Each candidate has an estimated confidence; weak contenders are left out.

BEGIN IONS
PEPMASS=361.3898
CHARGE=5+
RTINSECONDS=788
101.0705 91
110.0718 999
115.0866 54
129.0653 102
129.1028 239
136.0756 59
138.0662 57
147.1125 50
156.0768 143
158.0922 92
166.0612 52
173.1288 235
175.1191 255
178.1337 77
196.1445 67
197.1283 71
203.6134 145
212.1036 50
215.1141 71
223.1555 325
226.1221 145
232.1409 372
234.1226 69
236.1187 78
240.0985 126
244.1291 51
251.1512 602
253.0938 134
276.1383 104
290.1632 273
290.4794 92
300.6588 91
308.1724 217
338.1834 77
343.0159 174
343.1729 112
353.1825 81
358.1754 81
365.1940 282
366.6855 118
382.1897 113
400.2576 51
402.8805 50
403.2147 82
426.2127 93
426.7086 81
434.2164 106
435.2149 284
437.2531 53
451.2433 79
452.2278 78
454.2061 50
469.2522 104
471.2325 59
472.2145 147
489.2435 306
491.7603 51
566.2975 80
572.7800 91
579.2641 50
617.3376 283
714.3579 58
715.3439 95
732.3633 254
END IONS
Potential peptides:
1. HLGGSQQLLHN(+0.98)KQEGR [0.99]
Modified residues: deamidation on N11
Formula: C75H123N27O25
Bonds covered: 11 of 15
From protein: Semenogelin-1 (SEMG1, P04279)
Observed mass: 1801.913 Da
Order taken from the database: H1-L2, Q6-L8, Q13-E14
Assigned peaks: immonium Q at 101.0705, immonium H at 110.0718, y1-17 at 158.0922, y1 at 175.1191, y2-17 at 215.1141, a2 at 223.1555, y2 at 232.1409, y4-18(2+) at 236.1187, internal-N(+0.98)K at 244.1291, b2 at 251.1512, internal-HN(+0.98) at 253.0938, b3-18 at 290.1632, y7(3+) at 290.4794, y5-17(2+) at 300.6588, b3 at 308.1724, y3-18 at 343.1729, y6-17(2+) at 358.1754, b4 at 365.1940, y6(2+) at 366.6855, y7-18(2+) at 426.2127, b5-18 at 434.2164, y7(2+) at 435.2149, y11(3+) at 451.2433, b5 at 452.2278, y4-18 at 471.2325, y4-17 at 472.2145, y4 at 489.2435, y8(2+) at 491.7603, y5 at 617.3376, y6-18 at 714.3579, y6-17 at 715.3439, y6 at 732.3633

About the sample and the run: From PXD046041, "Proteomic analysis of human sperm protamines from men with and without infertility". Sample organism: Homo sapiens. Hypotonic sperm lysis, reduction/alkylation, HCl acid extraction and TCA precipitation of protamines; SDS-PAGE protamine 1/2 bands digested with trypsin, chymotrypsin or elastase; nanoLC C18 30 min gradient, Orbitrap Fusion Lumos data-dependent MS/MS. Experimental condition: material: sperm; extract: acid-extracted protamines, gel bands of protamine 1 and 2. The proteins were cleaved with trypsin. Mass spectrometer: Orbitrap Fusion Lumos.